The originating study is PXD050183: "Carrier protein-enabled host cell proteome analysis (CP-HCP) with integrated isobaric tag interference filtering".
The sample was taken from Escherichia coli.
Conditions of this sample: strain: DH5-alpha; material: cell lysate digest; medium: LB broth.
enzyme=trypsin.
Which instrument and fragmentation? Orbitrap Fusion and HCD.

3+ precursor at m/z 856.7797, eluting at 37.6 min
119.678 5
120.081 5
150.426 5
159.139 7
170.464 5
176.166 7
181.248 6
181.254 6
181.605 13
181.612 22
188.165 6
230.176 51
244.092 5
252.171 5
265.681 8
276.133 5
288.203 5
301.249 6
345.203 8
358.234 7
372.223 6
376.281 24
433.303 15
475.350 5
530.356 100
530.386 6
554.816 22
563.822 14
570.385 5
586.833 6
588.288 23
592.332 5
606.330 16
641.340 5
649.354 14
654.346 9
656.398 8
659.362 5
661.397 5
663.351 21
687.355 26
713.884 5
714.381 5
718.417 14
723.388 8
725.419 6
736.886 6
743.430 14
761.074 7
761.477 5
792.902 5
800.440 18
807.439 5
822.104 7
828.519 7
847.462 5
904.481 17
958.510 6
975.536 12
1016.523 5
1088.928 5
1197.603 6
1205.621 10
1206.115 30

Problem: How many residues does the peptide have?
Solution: Residues: 20.

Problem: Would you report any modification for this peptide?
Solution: Yes, specifically a TMT 6/10/11-plex tag on the N-terminus, oxidation on M8 and a TMT 6/10/11-plex tag on K20.

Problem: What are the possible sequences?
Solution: [+229.1629]-DNEVLGTM[+15.9949]IGNFQGEGMPGK[+229.1629], strong

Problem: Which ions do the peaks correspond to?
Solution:
376.28 y1
433.30 y2
530.36 y3
265.68 y3 2+
661.40 y4
718.42 y5
847.46 y6
904.48 y7
345.20 b1
588.29 b3
687.36 b4
800.44 b5
958.51 b7
723.39 y12-H2O 2+
659.36 a4
120.08 immonium F

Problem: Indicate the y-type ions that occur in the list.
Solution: y1, y2, y3, y4, y5, y6 and y7.